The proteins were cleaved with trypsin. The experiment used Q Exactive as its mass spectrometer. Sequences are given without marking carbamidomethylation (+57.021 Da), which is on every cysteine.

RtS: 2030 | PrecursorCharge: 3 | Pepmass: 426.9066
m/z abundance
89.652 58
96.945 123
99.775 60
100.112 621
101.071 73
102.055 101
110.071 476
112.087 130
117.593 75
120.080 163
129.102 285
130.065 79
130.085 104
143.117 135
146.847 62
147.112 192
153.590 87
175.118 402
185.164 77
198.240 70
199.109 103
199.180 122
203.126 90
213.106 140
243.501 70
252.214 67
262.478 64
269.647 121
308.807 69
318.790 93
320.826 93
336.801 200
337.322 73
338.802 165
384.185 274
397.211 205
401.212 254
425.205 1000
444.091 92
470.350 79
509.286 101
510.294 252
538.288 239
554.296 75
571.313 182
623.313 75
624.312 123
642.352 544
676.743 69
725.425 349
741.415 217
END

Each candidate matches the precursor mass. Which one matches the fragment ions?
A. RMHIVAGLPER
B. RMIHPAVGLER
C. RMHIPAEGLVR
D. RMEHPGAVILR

A fits best.

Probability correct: 0.99
What each peak is:
425.21: b3
642.35: y6
110.07: immonium H
175.12: y1
384.19: y3-NH3
401.21: y3
510.29: a4
538.29: b4
741.42: y7
397.21: a3
571.31: y5
213.11: b3++
112.09: immonium R-NH3
269.65: b4++
102.06: immonium E
554.30: y5-NH3